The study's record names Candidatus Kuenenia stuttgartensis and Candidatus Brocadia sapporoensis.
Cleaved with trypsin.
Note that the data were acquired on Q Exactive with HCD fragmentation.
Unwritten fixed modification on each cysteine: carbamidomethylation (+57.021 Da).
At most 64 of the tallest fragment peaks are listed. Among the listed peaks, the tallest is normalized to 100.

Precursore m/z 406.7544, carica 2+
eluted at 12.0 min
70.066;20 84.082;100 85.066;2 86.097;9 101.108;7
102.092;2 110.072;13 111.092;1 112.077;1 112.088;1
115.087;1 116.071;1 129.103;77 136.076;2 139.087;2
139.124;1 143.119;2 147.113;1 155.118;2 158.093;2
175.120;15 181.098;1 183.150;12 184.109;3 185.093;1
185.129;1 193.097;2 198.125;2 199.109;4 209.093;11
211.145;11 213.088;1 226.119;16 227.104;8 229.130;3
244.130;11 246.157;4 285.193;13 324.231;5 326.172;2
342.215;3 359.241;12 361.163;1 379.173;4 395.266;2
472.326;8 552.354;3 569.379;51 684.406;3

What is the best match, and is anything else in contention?
KDPLLAR
Estimated probability: 0.99
Next best: none

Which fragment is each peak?
y(1)	175.120
y(2)	246.157
y(3)	359.241
y(4)	472.326
y(5)	569.379
y(5)^2	285.193
y(6)	684.406
b(2)	244.130
y(1)-17	158.093
y(2)-17	229.130
y(3)-17	342.215
y(5)-17	552.354
b(2)-18	226.119
b(2)-17	227.104
a(1)	101.108
internal PL-28	183.150
internal DP-28	185.093
internal LA	185.129
internal PL	211.145
internal DP	213.088
internal PLL	324.231
internal DPL	326.172
internal PLLA	395.266
imm. P	70.066
imm. K-17	84.082
imm. L/I	86.097
imm. R-17	112.088

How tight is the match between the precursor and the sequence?
The error is +3.3 ppm relative to the theoretical m/z of 406.7531.

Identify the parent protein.
Hypothetical (Triheme) protein (KsCSTR_28140, Q1Q0T9, Kuenenia stuttgartiensis), residues 136 to 142.

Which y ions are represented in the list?
y1, y2, y3, y4, y5 and y6.

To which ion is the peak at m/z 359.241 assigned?
m/z 359.241 is identified as y(3), representing the last 3 residues (LAR), charge 1+.